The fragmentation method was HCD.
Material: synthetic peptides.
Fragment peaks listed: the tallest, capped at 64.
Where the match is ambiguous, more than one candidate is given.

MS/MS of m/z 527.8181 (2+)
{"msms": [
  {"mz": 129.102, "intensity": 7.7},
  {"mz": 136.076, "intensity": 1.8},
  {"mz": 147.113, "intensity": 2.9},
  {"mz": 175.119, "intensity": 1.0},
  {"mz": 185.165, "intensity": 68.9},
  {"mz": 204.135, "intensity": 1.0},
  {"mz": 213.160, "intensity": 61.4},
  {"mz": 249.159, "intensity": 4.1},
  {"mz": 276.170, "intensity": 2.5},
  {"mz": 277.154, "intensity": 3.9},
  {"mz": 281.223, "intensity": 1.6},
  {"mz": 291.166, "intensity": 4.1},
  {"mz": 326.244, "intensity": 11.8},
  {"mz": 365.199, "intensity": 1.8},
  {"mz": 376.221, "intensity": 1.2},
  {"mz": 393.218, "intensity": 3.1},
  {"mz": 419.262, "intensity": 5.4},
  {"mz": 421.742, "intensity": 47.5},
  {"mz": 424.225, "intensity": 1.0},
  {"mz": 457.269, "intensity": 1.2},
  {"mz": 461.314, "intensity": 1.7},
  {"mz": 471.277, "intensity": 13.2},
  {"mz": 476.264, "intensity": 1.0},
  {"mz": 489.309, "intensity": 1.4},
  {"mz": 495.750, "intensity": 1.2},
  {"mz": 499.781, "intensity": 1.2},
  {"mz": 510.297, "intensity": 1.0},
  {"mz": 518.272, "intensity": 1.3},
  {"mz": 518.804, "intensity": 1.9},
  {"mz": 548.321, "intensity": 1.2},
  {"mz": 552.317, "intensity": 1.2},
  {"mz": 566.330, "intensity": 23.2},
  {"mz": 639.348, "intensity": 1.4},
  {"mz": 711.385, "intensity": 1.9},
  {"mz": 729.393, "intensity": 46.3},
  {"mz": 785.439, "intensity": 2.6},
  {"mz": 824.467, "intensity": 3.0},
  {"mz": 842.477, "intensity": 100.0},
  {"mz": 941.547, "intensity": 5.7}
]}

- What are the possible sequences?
  LVLYFKSGK - firm

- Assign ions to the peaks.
  842.477 = y7, 185.165 = a2, 213.160 = b2, 421.742 = y7++, 729.393 = y6, 566.330 = y5, 471.277 = y8++, 326.244 = b3, 129.102 = y1-H2O, 941.547 = y8, 419.262 = y4, 249.159 = internal-LY-CO, 291.166 = y3, 277.154 = internal-LY, 824.467 = y7-H2O, 147.113 = y1, 276.170 = internal-FK, 711.385 = y6-H2O, 365.199 = y6++, 136.076 = immonium Y, 461.314 = a4, 489.309 = b4, 552.317 = internal-LYFK, 548.321 = y5-H2O, 376.221 = internal-VLY, 424.225 = internal-LYF, 204.135 = y2